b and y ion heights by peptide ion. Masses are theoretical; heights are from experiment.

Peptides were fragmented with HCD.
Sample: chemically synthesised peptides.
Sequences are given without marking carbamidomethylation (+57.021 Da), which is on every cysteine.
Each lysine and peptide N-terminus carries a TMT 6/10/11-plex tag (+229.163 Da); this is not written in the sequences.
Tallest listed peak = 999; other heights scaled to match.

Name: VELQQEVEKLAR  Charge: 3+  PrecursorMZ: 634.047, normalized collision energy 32
175.119 915 y1
246.156 113 y2
329.239 324 b1
358.753 591 y4++
423.274 42 y5++
458.281 492 b2
472.808 703 y6++
537.329 56 y7++
571.365 450 b3
601.359 113 y8++
665.388 113 y9++
699.424 506 b4
716.498 70 y4
721.930 436 y10++
771.451 366 b9++
786.451 563 y11++
827.482 225 b5
827.993 380 b10++
845.541 113 y5
863.511 999 b11++
944.609 127 y6
956.525 408 b6
1055.593 56 b7
1073.652 70 y7
1184.636 141 b8
1201.710 70 y8
1329.769 56 y9

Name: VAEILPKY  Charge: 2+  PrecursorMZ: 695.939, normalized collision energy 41
329.239 290 b1
400.276 200 b2
529.318 969 b3
539.339 90 y2
605.402 40 b7++
636.392 999 y3
642.402 609 b4
749.476 210 y4
755.486 340 b5
862.560 50 y5
991.603 30 y6
1062.640 70 y7

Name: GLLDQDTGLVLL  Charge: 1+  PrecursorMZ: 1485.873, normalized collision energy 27
287.192 43 b1
400.276 145 b2
513.360 246 b3
514.360 116 y5
628.387 999 b4
756.445 232 b5
871.472 782 b6
972.520 217 b7
973.520 319 y9
1029.541 203 b8
1142.625 507 b9
1241.694 608 b10
1354.778 188 b11

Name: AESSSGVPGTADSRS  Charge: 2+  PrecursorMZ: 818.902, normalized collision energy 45
262.151 490 y2
301.207 260 b1
349.183 999 y3
430.250 240 b2
464.210 30 y4
517.282 120 b3
535.247 20 y5
604.314 120 b4
636.295 20 y6
691.346 220 b5
748.367 699 b6
790.369 170 y8
847.436 210 b7
946.459 20 y10
1033.491 40 y11
1120.523 30 y12
1207.555 30 y13